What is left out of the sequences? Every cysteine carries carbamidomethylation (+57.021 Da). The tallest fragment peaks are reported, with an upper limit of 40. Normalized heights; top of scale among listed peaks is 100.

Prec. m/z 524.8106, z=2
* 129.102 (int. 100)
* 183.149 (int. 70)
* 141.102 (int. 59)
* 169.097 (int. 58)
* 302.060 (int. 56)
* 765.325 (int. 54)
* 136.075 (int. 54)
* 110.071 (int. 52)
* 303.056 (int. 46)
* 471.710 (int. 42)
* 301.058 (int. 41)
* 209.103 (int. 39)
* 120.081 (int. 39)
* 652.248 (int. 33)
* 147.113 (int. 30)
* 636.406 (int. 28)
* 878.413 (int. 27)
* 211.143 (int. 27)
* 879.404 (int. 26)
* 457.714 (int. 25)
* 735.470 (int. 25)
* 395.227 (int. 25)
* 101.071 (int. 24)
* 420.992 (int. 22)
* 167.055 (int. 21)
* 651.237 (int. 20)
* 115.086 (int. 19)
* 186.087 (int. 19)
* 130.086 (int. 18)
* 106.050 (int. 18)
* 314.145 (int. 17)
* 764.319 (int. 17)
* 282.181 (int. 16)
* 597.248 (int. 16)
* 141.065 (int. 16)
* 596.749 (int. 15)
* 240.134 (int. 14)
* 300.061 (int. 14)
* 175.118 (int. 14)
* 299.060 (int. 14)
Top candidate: ANQVLKFTK (confidence 98%)
Elemental formula: C48H81N13O13
Calculated monoisotopic mass: 1047.6077 Da
Precursor error: -1.0 ppm
Matched intensity: 25%
Bond coverage: 5 of 8
Source protein: Nucleolar and coiled-body phosphoprotein 1 (NOLC1, Q14978)
Position in protein: 658-666
Observed mass: 1047.607 Da
Marked peaks:
* 129.102 (int. 100) "y1-H2O"
* 183.149 (int. 70) "?"
* 141.102 (int. 59) "?"
* 169.097 (int. 58) "?"
* 302.060 (int. 56) "?"
* 765.325 (int. 54) "?"
* 136.075 (int. 54) "?"
* 110.071 (int. 52) "?"
* 303.056 (int. 46) "?"
* 471.710 (int. 42) "?"
* 301.058 (int. 41) "?"
* 209.103 (int. 39) "?"
* 120.081 (int. 39) "F immonium"
* 652.248 (int. 33) "?"
* 147.113 (int. 30) "y1"
* 636.406 (int. 28) "y5"
* 878.413 (int. 27) "?"
* 211.143 (int. 27) "?"
* 879.404 (int. 26) "?"
* 457.714 (int. 25) "?"
* 735.470 (int. 25) "y6"
* 395.227 (int. 25) "y3"
* 101.071 (int. 24) "Q immonium"
* 420.992 (int. 22) "?"
* 167.055 (int. 21) "?"
* 651.237 (int. 20) "?"
* 115.086 (int. 19) "?"
* 186.087 (int. 19) "b2"
* 130.086 (int. 18) "y1-NH3"
* 106.050 (int. 18) "?"
* 314.145 (int. 17) "b3"
* 764.319 (int. 17) "?"
* 282.181 (int. 16) "?"
* 597.248 (int. 16) "?"
* 141.065 (int. 16) "?"
* 596.749 (int. 15) "?"
* 240.134 (int. 14) "?"
* 300.061 (int. 14) "?"
* 175.118 (int. 14) "?"
* 299.060 (int. 14) "?"

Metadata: The sample comes from Homo sapiens. Proteins were proteolysed with trypsin. Acquisition: HCD on Orbitrap Exploris 240.